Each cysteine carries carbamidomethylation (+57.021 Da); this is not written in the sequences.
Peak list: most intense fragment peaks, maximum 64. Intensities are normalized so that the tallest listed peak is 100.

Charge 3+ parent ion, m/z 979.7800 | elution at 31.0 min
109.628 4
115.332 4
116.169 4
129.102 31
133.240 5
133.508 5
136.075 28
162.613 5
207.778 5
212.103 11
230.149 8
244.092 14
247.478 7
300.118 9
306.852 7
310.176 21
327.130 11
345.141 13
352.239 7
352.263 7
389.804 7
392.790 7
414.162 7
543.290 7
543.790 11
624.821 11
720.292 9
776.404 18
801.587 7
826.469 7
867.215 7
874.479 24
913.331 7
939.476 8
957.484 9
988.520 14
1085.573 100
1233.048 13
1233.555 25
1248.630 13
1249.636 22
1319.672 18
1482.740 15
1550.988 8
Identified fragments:
ion	m/z
y1-H2O	129.102
immonium Y	136.075
int NP	212.103
int TK	230.149
b3	244.092
int PSD	300.118
y2	310.176
b4-H2O	327.130
b4	345.141
int PSDN	414.162
y9++	543.290
y10++	624.821
y7	874.479
y8	988.520
y9	1085.573
y22++	1233.048
y22++ iso1	1233.555
y10	1248.630
y11	1319.672
y12	1482.740
Leading candidate: GDATKPSDNPDNGDAYAYPNPVRPDYK
Probability: 0.90
Modified residues: none
Molecular formula: C127H185N35O46
Monoisotopic mass: 2936.3213 Da
Intensity explained: 68%
Backbone bonds with an ion: 10 of 26
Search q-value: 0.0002
Specificity: one end was not made by the enzyme

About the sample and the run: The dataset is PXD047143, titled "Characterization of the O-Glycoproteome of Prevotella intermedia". Source species: Prevotella intermedia ATCC 25611 = DSM 20706. Sample details: strain: ATCC 25611. Proteolysis was carried out with trypsin. The peptides were measured on Orbitrap Fusion Lumos.